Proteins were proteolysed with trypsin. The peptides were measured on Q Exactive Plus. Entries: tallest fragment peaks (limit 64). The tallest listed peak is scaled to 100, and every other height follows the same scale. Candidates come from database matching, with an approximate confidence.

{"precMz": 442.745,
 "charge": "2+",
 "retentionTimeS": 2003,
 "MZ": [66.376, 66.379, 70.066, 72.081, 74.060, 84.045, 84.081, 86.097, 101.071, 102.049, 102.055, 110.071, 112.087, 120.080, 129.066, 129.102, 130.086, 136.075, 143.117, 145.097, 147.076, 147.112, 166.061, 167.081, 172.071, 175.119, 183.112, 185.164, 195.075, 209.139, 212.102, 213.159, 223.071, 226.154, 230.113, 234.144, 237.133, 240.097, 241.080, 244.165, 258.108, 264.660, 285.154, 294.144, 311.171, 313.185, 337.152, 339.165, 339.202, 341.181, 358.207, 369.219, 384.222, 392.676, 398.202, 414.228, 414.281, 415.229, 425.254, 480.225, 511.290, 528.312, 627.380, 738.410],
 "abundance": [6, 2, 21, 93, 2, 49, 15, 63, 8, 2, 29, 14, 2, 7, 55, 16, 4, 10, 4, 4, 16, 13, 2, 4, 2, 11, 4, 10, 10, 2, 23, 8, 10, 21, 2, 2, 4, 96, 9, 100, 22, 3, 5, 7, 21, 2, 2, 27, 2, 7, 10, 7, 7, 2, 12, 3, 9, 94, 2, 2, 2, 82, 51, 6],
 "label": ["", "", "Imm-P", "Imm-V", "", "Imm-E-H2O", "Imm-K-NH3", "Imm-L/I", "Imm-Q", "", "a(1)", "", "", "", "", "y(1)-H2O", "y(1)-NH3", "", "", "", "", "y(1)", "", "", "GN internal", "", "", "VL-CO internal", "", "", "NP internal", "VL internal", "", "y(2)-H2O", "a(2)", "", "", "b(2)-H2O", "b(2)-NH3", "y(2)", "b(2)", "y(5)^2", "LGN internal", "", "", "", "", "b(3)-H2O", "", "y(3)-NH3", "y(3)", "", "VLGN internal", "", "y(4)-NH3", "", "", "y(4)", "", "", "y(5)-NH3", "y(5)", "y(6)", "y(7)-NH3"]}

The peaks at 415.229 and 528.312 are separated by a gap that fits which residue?
The distance between the peaks is 113.083, which fits the residue mass of leucine or isoleucine (L/I), 113.084.

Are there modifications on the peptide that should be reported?
No.

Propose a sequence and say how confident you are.
EQVLGNPK
Conf.: high

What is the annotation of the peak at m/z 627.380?
The m/z 627.380 peak is y(6), meaning the last 6 residues (VLGNPK), charge 1+.

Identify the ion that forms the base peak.
m/z 244.165 is due to y(2), that is, the last 2 residues (PK), charge 1+.

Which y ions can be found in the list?
y1, y2, y3, y4, y5 and y6.